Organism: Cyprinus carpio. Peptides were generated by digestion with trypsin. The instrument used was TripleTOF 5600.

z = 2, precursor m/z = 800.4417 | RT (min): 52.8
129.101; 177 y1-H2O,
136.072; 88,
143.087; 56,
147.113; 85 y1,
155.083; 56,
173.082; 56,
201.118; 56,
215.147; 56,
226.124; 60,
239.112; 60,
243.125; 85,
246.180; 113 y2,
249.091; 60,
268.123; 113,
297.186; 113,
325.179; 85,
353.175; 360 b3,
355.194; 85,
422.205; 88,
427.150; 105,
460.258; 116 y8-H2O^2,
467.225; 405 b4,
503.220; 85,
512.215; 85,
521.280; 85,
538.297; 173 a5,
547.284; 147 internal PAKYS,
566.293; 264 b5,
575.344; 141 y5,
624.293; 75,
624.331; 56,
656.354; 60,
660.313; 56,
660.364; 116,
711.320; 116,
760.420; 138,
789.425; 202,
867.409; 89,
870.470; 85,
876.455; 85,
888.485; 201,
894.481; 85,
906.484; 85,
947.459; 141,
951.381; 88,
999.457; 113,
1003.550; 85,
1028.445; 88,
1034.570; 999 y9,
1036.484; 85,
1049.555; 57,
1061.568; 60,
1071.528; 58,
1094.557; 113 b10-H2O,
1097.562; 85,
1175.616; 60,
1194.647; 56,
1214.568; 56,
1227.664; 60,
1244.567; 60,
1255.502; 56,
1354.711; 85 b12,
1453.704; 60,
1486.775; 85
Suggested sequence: [-17.0265]-QLQNVPAKYSIEVK (0.90)
Theoretical neutral mass: 1598.8668 Da | Matched intensity: 43% | Cleavages seen: 6 of 13 | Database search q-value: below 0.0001 | Observed mass: 1598.869 Da | Residues whose order the peaks leave open: Q1-Q3, P6-Y9, S10-E12